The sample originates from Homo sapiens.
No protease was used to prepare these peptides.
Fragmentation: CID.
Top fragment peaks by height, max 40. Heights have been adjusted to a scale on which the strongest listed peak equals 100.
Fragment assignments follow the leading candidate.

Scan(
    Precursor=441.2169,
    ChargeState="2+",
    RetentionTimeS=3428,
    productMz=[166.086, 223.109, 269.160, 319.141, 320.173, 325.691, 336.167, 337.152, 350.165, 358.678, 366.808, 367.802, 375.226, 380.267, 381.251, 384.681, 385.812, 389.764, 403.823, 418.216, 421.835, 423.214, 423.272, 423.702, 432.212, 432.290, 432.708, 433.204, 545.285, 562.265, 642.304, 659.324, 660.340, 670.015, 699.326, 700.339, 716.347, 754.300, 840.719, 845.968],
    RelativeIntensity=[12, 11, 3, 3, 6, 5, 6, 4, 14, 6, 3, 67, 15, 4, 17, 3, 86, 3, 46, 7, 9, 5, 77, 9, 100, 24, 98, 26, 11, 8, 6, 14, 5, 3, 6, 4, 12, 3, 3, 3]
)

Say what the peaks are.
y1 = 166.086; y2 = 223.109; y3-H2O = 319.141; b2 = 320.173; y3 = 337.152; b7-NH3++ = 350.165; b7++ = 358.678; prec-H2O++ = 432.212; prec-NH3++ = 432.708; b5 = 545.285; y6 = 562.265; b6-NH3 = 642.304; b6 = 659.324; b7-NH3 = 699.326; b7 = 716.347

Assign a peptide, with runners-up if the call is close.
YRGPANGF
Match probability: 0.98

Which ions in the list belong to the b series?
b2, b5, b6 and b7.

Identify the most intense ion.
m/z 432.212: prec-H2O++, the whole peptide after loss of water.